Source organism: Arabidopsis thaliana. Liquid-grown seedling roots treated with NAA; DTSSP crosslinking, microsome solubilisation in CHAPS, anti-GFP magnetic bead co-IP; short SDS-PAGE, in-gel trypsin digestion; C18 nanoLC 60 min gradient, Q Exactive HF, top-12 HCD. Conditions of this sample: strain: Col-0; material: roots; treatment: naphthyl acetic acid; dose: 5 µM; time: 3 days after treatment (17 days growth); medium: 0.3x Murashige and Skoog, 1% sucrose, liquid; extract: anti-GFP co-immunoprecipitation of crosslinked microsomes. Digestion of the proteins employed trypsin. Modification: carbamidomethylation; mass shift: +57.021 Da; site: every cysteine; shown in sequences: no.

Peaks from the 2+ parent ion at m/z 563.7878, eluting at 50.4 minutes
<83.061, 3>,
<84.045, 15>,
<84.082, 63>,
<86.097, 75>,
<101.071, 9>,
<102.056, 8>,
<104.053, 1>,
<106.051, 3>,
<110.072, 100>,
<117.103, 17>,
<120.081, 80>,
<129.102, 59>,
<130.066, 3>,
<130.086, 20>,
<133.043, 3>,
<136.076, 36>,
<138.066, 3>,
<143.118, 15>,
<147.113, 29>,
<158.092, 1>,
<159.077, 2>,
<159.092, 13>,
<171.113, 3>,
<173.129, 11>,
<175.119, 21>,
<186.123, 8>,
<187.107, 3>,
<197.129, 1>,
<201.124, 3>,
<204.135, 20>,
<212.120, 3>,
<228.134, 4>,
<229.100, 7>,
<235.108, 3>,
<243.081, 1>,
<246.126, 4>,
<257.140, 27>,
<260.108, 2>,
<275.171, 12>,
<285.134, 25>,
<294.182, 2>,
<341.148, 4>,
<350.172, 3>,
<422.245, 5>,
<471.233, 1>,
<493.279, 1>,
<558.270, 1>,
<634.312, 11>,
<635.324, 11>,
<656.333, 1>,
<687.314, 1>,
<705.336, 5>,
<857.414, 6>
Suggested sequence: HFSVYAFAGK
Probability correct: 0.99
PTMs: none | Monoisotopic mass: 1125.5607 Da
Fragment annotation:
<83.061, 3> ?,
<84.045, 15> ?,
<84.082, 63> immonium K-NH3,
<86.097, 75> ?,
<101.071, 9> ?,
<102.056, 8> ?,
<104.053, 1> ?,
<106.051, 3> ?,
<110.072, 100> immonium H,
<117.103, 17> ?,
<120.081, 80> immonium F,
<129.102, 59> y1-H2O,
<130.066, 3> ?,
<130.086, 20> y1-NH3,
<133.043, 3> ?,
<136.076, 36> immonium Y,
<138.066, 3> ?,
<143.118, 15> ?,
<147.113, 29> y1,
<158.092, 1> ?,
<159.077, 2> ?,
<159.092, 13> ?,
<171.113, 3> ?,
<173.129, 11> ?,
<175.119, 21> ?,
<186.123, 8> y2-H2O,
<187.107, 3> y2-NH3,
<197.129, 1> ?,
<201.124, 3> ?,
<204.135, 20> y2,
<212.120, 3> ?,
<228.134, 4> ?,
<229.100, 7> ?,
<235.108, 3> internal FS,
<243.081, 1> ?,
<246.126, 4> ?,
<257.140, 27> a2,
<260.108, 2> ?,
<275.171, 12> y3,
<285.134, 25> b2,
<294.182, 2> ?,
<341.148, 4> ?,
<350.172, 3> internal SVY,
<422.245, 5> y4,
<471.233, 1> b4,
<493.279, 1> y5,
<558.270, 1> ?,
<634.312, 11> ?,
<635.324, 11> ?,
<656.333, 1> y6,
<687.314, 1> b6-H2O,
<705.336, 5> b6,
<857.414, 6> ?